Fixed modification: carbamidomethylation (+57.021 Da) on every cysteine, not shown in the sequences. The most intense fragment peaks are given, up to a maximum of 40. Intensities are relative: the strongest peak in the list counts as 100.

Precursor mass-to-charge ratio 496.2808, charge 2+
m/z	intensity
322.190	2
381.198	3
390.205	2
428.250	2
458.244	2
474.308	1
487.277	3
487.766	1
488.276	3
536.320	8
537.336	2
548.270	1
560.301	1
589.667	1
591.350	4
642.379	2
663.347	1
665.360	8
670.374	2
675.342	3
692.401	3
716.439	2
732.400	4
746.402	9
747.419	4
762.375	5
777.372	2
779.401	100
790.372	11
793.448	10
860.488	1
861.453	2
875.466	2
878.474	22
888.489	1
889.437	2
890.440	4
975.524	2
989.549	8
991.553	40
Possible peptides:
1. LVNEK(+86.04)FR [90%]
Modifications: hydroxyisobutyrylation on K5 | Elemental formula: C45H74N12O13 | Monoisotopic mass: 990.5498 Da | Precursor mass error: -2.8 ppm | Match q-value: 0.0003 | Protein match: Septin-9 (Septin9, Q80UG5) | Residues: 484-490
Fragment matches: 322.190 is y2 | 536.320 is y3 | 665.360 is y4 | 779.401 is y5 | 390.205 is y5^2 | 878.474 is y6 | 670.374 is b5 | 762.375 is y5-17 | 381.198 is y5-18^2 | 861.453 is y6-17 | 642.379 is a5 | 487.277 is parent-18^2 | 487.766 is parent-17^2 | 991.553 is parent

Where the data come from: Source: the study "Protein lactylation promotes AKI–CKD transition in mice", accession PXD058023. The material is from Mus musculus. Recorded for this sample: material: kidney. The protease used was trypsin. For these measurements the instrument was timsTOF Pro. Charge deconvolution was applied to those fragments whose charge was readable.